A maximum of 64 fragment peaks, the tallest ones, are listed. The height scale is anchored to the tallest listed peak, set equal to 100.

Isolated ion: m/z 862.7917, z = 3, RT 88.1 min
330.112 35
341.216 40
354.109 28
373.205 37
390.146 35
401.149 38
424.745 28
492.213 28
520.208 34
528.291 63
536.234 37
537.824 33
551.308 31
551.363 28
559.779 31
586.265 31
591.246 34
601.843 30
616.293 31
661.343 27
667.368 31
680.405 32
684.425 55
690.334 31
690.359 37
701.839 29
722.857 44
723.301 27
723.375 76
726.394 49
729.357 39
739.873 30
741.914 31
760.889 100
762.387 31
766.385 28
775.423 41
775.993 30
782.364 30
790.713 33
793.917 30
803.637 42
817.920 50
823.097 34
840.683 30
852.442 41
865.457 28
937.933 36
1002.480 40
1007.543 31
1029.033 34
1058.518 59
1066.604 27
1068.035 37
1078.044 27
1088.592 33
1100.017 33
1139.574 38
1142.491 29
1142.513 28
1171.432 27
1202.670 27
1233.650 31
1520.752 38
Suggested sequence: VQILPEC[Propionamide]VLPSTM[Oxidation]SAVQLESLNK [60%]; else other [40%]
Measured neutral mass: 2585.353 Da
Matched peaks:
1088.592 → y_10
1520.752 → y_14
760.889 → y_14(2+)
341.216 → b_3
551.363 → b_5
680.405 → b_6
1066.604 → b_9
1058.518 → y_19-NH3(2+)
1233.650 → b_11-NH3

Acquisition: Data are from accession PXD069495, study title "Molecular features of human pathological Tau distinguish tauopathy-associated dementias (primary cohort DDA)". This one is from Homo sapiens. Sample conditions: material: cerebral cortex; clinical group: chronic traumatic encephalopathy; extract: sarkosyl-insoluble fraction. The proteins had been digested by trypsin. Run on timsTOF Pro.